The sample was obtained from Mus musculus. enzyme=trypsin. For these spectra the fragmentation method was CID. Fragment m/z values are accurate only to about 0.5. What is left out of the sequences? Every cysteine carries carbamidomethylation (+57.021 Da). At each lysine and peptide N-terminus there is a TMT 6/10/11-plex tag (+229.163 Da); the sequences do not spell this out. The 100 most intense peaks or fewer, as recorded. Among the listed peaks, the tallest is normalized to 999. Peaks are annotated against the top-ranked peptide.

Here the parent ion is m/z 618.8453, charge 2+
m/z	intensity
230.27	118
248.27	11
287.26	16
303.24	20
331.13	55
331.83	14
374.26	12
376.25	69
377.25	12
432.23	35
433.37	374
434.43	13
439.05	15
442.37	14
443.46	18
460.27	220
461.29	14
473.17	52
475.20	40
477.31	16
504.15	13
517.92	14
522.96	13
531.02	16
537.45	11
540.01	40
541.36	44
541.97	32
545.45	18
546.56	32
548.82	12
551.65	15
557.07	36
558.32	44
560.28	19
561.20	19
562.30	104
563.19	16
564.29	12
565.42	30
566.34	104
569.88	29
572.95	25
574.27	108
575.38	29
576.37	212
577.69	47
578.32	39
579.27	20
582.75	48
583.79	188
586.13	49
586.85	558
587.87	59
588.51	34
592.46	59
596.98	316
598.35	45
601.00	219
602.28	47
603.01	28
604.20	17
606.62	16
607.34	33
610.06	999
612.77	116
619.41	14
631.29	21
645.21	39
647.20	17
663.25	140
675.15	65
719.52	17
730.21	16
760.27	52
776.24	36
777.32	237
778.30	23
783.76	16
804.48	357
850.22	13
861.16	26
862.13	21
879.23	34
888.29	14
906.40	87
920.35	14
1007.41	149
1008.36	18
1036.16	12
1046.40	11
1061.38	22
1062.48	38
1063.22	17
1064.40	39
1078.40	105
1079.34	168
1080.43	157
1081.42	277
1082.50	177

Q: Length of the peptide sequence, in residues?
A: 7 residues in total.

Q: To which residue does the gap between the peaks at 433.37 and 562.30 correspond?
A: The step is 128.93; glutamate (E) has residue mass 129.04 and matches it.

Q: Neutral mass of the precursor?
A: Mass (neutral) 1235.676 Da, computed as (m/z − 1.00728) × 2.

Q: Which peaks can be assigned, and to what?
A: 376.25 is y1 +K, 433.37 is y2 +G, 562.30 is y3 +E, 663.25 is y4 +T, 777.32 is y5 +N, 906.40 is y6 +E, 331.13 is b1 +T, 460.27 is b2 +E, 574.27 is b3 +N, 804.48 is b5 +TE, 760.27 is y5-NH3, 432.23 is a2, 610.06 is precursor-H2O^2, 377.25 is y1 13C, 434.43 is y2 13C, 461.29 is b2 13C, 563.19 is y3 13C, 575.38 is b3 13C, 778.30 is y5 13C

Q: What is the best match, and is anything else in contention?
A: TENTEGK - almost certain

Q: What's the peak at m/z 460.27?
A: That peak, m/z 460.27, is b2: the first 2 residues (TE), charge 1+.

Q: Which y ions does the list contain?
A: y1, y2, y3, y4, y5 and y6.